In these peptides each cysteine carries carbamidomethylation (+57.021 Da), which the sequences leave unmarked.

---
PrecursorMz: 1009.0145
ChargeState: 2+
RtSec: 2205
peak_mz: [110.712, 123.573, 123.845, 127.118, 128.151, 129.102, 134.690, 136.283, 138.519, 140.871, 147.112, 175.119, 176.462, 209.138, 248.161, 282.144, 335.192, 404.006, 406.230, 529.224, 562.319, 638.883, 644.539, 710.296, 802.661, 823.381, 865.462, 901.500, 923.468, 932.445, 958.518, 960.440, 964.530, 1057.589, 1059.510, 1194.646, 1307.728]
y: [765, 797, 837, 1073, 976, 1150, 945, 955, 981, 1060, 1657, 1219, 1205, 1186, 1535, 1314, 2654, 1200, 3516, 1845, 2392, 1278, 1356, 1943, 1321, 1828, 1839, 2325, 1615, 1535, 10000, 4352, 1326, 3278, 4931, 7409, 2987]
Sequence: ATDTGTYIHVGPEIGVASTK, probability 99%
Formula: C88H141N23O31
Calculated monoisotopic mass: 2016.0164 Da
Bond coverage: 11 of 19
Protein: Glutamine--fructose-6-phosphate aminotransferase [isomerizing] (glmS, A0A1P8JKJ2)
Location: 390-409
Measured neutral mass: 2016.014 Da
Peak labels: 129.102 (y1-18) | 147.112 (y1) | 248.161 (y2) | 335.192 (y3) | 406.230 (y4) | 529.224 (b6-18) | 562.319 (y6) | 710.296 (b7) | 823.381 (b8) | 865.462 (y17^2) | 901.500 (y9) | 932.445 (a9) | 958.518 (y10) | 960.440 (b9) | 1057.589 (y11) | 1059.510 (b10) | 1194.646 (y12) | 1307.728 (y13)

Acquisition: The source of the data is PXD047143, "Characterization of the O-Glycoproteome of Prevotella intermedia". The sample originates from Prevotella intermedia ATCC 25611 = DSM 20706. Conditions of this sample: strain: ATCC 25611. Peptides were generated by digestion with trypsin. Instrument of acquisition: Orbitrap Fusion Lumos.